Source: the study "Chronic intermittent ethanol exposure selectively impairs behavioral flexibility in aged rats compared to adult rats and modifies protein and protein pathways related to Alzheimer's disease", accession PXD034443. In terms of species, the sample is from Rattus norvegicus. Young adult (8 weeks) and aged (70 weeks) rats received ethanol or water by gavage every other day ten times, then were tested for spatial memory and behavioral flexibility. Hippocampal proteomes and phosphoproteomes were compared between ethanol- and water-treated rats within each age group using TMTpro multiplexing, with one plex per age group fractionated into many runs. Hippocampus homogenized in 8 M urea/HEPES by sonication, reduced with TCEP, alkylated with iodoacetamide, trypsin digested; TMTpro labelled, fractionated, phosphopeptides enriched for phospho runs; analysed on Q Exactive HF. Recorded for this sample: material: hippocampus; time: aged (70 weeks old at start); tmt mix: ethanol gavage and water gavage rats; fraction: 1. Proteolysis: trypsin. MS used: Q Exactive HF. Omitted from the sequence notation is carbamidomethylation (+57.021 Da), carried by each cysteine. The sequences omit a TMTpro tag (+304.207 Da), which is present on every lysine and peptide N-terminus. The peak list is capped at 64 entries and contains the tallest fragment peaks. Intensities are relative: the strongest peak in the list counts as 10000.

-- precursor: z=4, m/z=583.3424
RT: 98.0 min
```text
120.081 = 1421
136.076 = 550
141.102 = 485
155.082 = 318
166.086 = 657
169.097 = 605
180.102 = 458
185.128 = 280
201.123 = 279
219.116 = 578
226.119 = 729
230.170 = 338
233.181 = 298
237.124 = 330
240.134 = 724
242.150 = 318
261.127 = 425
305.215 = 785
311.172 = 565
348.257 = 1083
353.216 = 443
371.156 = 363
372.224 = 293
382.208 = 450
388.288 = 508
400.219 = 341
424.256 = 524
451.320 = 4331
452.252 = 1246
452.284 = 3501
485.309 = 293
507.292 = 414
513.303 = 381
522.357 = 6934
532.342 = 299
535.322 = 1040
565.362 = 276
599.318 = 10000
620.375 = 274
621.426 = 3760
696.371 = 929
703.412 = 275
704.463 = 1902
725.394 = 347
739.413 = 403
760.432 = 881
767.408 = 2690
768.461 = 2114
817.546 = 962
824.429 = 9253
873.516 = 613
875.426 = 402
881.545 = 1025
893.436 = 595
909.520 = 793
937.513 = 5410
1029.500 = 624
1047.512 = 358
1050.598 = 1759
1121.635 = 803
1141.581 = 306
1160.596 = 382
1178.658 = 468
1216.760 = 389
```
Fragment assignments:
m/z 451.32: y1 +K
m/z 522.36: y2 +A
m/z 621.43: y3 +V
m/z 768.46: y4 +M[Oxidation]
m/z 881.55: y5 +L
m/z 452.28: b1 +F
m/z 599.32: b2 +M[Oxidation]
m/z 696.37: b3 +P
m/z 767.41: b4 +A
m/z 824.43: b5 +G
m/z 937.51: b6 +L
m/z 1050.60: b7 +I
m/z 1121.64: b8 +A
m/z 1178.66: b9 +G
m/z 704.46: y4-CH4SO
m/z 817.55: y5-CH4SO
m/z 1216.76: y10-CH4SO
m/z 535.32: b2-CH4SO
m/z 703.41: b4-CH4SO
m/z 760.43: b5-CH4SO
m/z 873.52: b6-CH4SO
m/z 739.41: a4
m/z 909.52: a6
m/z 141.10: internal PA-CO
m/z 169.10: internal PA
m/z 185.13: internal IA
m/z 201.12: internal SL
m/z 226.12: internal PAG
m/z 242.15: internal AGL
m/z 261.13: internal LM[Oxidation]
m/z 120.08: Imm-F
m/z 305.22: tag ion
Possible peptides:
- FM[Oxidation]PAGLIAGASLLM[Oxidation]VAK (prob. 99%)
Modifications: oxidation on M2 and oxidation on M14; Molecular formula: C94[13C]14H182N20[15N]4O27S2; Monoisotopic mass: 2329.3399 Da; Precursor mass error: +0.3 ppm; Explained intensity: 81%; Bonds covered: 14 of 16; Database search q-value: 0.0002; From protein: Transmembrane protein 14C (Tmem14c, F7FLK4); Protein positions: 87-103; Measured neutral mass: 2329.340 Da; Residues the ladder does not order: A10-L12